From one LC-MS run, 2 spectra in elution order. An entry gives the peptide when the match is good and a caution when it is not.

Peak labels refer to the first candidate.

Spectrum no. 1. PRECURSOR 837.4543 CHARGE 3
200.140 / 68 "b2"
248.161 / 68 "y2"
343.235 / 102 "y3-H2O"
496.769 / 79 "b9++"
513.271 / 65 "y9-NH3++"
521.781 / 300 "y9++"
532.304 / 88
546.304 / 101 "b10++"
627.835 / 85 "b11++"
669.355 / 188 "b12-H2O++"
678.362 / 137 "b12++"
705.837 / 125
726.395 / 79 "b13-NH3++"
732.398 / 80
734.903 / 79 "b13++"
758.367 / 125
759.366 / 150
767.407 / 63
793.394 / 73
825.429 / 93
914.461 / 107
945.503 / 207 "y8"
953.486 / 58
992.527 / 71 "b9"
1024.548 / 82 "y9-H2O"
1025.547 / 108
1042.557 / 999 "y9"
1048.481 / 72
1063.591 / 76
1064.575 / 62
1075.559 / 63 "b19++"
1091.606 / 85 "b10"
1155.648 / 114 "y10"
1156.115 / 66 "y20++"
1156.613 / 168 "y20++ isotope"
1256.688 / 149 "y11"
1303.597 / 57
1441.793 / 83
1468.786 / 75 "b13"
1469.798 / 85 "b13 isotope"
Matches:
#1 AKGQPREPQVYTLPPSRDELTK, probability 90%
Modified residues: none
Explained intensity: 71%

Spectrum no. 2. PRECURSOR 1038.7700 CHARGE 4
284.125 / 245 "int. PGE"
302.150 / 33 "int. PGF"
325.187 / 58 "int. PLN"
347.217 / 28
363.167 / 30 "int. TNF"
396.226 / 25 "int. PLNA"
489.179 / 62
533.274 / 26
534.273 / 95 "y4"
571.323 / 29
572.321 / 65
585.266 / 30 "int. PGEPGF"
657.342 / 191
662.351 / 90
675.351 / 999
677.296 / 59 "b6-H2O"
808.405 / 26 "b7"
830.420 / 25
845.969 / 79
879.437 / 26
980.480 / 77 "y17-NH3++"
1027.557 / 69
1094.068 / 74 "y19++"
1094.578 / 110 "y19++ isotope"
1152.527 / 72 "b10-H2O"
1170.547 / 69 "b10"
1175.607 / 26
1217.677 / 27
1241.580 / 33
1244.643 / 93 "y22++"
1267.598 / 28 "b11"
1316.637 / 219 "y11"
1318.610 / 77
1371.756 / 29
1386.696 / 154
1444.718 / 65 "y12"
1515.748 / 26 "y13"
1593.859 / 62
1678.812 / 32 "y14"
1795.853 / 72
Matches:
#1 EMYTLGITNFPIPGEPGFPLNAIYAKPANKQEDEVMR via the M+1 peak, probability 75%
#2 EMYTLGITNFPIPGEPGFPLN[Deamidated]AIYAKPANKQEDEVMR, probability 10%
Protein match: Actin-related protein 2/3 complex subunit 3 (ARPC3, O15145)

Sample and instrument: Organism(s): Homo sapiens. Sample conditions: material: colon mucosa biopsy (sigmoid); clinical group: ulcerative colitis (non-inflamed tissue); method: nanoLC C18, Q Exactive Plus, positive DDA, label-free. Protease for the digest: trypsin. Fragment ions were generated by HCD.